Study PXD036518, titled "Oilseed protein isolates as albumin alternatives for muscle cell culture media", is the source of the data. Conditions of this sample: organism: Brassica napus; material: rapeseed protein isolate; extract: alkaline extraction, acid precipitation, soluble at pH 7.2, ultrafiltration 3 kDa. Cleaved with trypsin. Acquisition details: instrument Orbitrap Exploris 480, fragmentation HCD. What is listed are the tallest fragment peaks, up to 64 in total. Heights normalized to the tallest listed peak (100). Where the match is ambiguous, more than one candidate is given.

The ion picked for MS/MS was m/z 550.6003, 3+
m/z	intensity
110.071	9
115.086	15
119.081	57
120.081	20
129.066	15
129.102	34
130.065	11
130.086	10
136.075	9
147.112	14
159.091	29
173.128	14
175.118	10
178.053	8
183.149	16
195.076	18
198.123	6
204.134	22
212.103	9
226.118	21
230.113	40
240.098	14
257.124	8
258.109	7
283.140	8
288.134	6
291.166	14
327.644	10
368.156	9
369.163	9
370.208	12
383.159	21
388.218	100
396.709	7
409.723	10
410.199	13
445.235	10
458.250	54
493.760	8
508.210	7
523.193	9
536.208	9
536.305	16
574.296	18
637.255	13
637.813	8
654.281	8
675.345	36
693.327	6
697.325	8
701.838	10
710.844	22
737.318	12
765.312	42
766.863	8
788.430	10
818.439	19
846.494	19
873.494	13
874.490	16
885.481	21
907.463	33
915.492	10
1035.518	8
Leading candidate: TQEQQQPLTWPSGK + a sodium ion in place of a proton (+21.982 Da) (site open) (prob. 90%)
Fragment matches: 388.22 [y4] | 765.31 [b6] | 230.11 [b2] | 675.35 [y6] | 129.10 [y1-H2O] | 159.09 [imm. W] | 204.13 [y2] | 710.84 [y12^2+] | 885.48 [y8] | 574.30 [y5] | 291.17 [y3] | 147.11 [y1] | 637.26 [b5] | 370.21 [y4-H2O] | 737.32 [a6] | 701.84 [y12-H2O^2+] | 130.09 [y1-NH3] | 788.43 [y7] | 212.10 [b2-H2O] | 536.21 [internal QE(na)QQ]